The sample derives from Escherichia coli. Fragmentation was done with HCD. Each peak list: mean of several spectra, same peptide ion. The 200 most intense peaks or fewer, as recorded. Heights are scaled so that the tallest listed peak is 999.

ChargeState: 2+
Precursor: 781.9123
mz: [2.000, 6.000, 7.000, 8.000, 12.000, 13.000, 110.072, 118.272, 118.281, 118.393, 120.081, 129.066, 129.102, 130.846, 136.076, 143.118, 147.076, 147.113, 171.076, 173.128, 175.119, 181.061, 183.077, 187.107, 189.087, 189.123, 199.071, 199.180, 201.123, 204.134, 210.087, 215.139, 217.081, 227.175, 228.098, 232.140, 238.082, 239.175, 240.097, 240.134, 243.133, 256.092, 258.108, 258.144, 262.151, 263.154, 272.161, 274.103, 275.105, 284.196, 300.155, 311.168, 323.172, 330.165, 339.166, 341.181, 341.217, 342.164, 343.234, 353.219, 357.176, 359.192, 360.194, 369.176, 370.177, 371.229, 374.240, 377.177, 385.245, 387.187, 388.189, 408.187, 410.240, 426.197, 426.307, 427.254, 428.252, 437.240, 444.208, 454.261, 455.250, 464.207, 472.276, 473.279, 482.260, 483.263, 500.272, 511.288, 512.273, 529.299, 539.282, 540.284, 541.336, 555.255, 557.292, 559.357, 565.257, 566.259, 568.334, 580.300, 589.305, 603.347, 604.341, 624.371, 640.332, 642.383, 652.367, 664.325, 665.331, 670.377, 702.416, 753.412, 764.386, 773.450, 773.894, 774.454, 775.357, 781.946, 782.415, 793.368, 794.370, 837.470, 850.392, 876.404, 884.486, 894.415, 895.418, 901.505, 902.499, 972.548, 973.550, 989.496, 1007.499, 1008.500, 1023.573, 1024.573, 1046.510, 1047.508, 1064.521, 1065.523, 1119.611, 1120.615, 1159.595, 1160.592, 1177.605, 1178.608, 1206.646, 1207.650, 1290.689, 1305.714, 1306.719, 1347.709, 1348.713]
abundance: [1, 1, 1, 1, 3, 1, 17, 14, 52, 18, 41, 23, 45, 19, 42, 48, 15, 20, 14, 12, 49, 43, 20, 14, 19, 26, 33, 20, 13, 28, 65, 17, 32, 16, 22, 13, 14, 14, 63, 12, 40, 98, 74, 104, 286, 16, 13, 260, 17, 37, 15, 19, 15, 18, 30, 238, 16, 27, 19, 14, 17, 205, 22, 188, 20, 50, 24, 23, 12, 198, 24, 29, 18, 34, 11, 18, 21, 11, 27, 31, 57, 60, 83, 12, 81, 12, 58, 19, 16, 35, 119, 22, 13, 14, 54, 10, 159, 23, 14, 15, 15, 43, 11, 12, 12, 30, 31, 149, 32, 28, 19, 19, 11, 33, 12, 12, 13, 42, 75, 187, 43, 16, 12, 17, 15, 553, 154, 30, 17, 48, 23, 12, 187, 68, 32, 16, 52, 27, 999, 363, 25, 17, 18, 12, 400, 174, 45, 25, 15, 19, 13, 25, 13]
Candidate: EQVSFAQAVTQGLGK
How sure: 90%
Molecular formula: C68H111N19O23 | Calculated monoisotopic mass: 1561.8100 Da | Share of listed intensity explained: 10% | Residues whose order the peaks leave open: E1-Q2, T10-Q11, G12-L13
Interpreted peaks: 120.081 (imm F); 129.102 (y1-H2O+); 147.113 (y1+); 187.107 (y2-NH3+); 204.134 (y2+); 240.097 (b2-H2O+); 258.108 (b2+); 339.166 (b3-H2O+); 357.176 (b3+); 374.240 (y4+); 426.197 (b4-H2O+); 444.208 (b4+); 603.347 (y6+); 604.341 (y6+ M+1); 702.416 (y7+); 773.450 (y8+); 774.454 (y8+ M+1); 884.486 (y9-NH3+); 901.505 (y9+); 902.499 (y9+ M+1); 972.548 (y10+); 973.550 (y10+ M+1); 1119.611 (y11+); 1120.615 (y11+ M+1); 1206.646 (y12+); 1207.650 (y12+ M+1); 1305.714 (y13+); 1306.719 (y13+ M+1)